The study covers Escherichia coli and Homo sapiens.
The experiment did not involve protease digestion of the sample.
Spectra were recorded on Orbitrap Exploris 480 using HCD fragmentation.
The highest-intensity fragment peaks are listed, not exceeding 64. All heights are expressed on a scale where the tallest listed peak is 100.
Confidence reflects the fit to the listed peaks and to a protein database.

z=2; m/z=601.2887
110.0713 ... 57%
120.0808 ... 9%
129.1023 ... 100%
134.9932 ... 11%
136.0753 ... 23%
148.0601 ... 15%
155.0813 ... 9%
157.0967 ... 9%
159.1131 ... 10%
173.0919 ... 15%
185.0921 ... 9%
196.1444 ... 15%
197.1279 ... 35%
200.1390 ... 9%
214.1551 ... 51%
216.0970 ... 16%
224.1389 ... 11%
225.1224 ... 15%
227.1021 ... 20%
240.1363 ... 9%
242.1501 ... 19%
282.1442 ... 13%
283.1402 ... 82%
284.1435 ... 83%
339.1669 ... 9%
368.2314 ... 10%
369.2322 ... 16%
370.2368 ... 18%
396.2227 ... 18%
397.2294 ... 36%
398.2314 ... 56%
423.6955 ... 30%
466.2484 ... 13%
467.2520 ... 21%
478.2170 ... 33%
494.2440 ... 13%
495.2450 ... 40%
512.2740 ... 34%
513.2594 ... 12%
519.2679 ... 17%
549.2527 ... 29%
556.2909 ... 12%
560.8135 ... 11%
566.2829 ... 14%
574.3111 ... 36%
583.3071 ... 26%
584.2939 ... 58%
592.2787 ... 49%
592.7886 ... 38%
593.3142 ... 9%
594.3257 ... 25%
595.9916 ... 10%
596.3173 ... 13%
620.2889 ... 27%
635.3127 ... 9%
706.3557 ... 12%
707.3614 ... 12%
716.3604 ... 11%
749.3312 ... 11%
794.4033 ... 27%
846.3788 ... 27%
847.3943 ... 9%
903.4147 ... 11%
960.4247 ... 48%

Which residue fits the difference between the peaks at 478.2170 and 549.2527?
For a gap of 71.0357, the match is alanine (A), with residue mass 71.0371.

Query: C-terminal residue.
Glutamate, E.

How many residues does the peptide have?
Residue count: 12.

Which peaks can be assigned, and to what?
a2 214.1551; precursor-H2O^2 592.2787; y10 960.4247; y4 478.2170; y8^2 423.6955; y5 549.2527; y8 846.3788; y6 620.2889; b2 242.1501; y1 148.0601; b2-NH3 225.1224; b3-NH3 282.1442; b8-H2O 706.3557; y9 903.4147; b2-H2O 224.1389; y7 749.3312; b7-H2O 635.3127; b4-NH3 339.1669

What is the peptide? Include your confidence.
{"QLGGPEAAKSDE": "confident"}

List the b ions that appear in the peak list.
b2.

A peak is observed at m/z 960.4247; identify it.
The signal at m/z 960.4247 is annotated y10: the last 10 residues (GGPEAAKSDE), charge 1+.

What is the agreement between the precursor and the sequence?
The m/z calculates to 601.2884, so the error is +0.5 ppm.